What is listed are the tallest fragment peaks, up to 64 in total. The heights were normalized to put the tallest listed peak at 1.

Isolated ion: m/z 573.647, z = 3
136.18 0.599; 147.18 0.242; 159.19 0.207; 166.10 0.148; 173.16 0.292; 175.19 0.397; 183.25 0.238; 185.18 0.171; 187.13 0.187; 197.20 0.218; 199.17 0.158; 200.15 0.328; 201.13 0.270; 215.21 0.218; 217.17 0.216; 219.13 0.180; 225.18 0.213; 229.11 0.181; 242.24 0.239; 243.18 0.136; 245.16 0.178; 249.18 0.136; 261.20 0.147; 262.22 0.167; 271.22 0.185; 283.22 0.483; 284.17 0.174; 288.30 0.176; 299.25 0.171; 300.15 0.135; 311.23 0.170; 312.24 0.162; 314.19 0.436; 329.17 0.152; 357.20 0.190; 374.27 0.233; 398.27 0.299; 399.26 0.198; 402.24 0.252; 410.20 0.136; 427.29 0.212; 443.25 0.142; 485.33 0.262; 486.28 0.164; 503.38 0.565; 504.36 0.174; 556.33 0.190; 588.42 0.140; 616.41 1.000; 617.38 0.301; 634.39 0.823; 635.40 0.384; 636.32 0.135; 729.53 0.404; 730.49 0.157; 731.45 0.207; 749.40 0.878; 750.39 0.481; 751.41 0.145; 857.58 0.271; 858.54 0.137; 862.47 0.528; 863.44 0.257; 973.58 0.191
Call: KGIVSMLQLDMTNIR (0.99)
Chemical formula: C73H131N21O22S2
Backbone bonds with an ion: 12 of 14
Observed mass: 1717.919 Da
Order not fixed by the main ion series: K1-I3
Peak identities:
* 616.41 = b6
* 749.40 = y6
* 634.39 = y5
* 503.38 = y4
* 862.47 = y7
* 750.39 = y6 M+1
* 729.53 = b7
* 175.19 = y1
* 635.40 = y5 M+1
* 617.38 = b6 M+1
* 398.27 = b4
* 857.58 = b8
* 485.33 = b5
* 863.44 = y7 M+1
* 402.24 = y3
* 731.45 = y6-H2O
* 271.22 = a3 or y2-NH3
* 288.30 = y2
* 504.36 = y4 M+1
* 299.25 = b3
* 730.49 = b7 M+1
* 588.42 = a6
* 858.54 = b8 M+1

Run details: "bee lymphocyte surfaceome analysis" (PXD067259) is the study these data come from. The biological source of the sample is Apis mellifera. The protein sample was treated with trypsin for digestion. Run on Orbitrap Exploris 240, fragmented with HCD. The fragment scans are low resolution (about ±0.5 m/z).